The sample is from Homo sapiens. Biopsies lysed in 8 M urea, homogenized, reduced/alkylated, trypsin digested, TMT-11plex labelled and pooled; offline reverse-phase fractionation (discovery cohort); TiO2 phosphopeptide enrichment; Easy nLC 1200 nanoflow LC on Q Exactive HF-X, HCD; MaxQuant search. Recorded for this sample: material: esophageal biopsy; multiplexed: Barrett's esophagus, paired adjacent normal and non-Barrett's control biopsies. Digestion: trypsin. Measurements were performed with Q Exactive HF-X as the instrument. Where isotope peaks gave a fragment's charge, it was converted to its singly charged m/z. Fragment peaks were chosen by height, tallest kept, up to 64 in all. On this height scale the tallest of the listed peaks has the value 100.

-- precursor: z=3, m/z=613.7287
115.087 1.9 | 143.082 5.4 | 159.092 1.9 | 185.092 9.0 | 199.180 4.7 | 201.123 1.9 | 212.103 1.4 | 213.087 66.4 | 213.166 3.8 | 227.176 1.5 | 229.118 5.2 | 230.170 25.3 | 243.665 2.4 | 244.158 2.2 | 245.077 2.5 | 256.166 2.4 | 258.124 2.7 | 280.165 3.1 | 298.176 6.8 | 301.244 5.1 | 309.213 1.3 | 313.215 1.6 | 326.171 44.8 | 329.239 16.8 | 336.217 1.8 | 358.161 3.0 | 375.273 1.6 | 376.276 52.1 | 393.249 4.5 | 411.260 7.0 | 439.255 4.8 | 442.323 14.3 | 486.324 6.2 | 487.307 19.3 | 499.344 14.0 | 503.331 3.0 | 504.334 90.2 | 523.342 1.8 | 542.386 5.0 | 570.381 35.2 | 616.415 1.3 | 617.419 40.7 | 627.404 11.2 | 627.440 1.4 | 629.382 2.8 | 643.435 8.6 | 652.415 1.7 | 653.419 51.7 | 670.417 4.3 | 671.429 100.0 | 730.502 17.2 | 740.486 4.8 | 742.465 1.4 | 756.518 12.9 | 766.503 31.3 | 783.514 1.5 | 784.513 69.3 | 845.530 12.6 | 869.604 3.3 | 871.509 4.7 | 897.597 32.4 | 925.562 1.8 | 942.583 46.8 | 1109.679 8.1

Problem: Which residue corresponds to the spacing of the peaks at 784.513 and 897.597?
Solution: They sit 113.084 apart, and that matches leucine or isoleucine (L/I) (residue mass 113.084).

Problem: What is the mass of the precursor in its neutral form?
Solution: 1838.164 Da, where the mass equals 3 times (m/z − 1.00728).

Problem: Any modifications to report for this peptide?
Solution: Yes, modified as follows: a TMT 6/10/11-plex tag on the N-terminus and a TMT 6/10/11-plex tag on K13.

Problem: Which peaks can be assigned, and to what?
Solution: 185.09 (internal PD-CO), 199.18 (internal LL-CO), 201.12 (internal DL-CO), 213.09 (internal PD), 227.18 (internal LL), 229.12 (internal DL), 230.17 (whole tag), 244.16 (y2-NH3²⁺), 301.24 (a1), 309.21 (y3²⁺), 326.17 (internal LPD), 329.24 (b1), 376.28 (y1), 439.26 (internal LLPD), 442.32 (b2), 486.32 (y2-H2O), 487.31 (y2-NH3), 499.34 (b3), 504.33 (y2), 542.39 (a4), 570.38 (b4), 617.42 (y3), 643.44 (a5), 653.42 (b5-H2O), 671.43 (b5), 730.50 (y4), 756.52 (a6), 766.50 (b6-H2O), 784.51 (b6), 845.53 (y5), 869.60 (a7), 897.60 (b7), 925.56 (y6-NH3), 942.58 (y6), 1109.68 (b9)

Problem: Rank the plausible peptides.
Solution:
#1 [TMT6plex]-VLGATLLPDLIQK[TMT6plex] | almost certain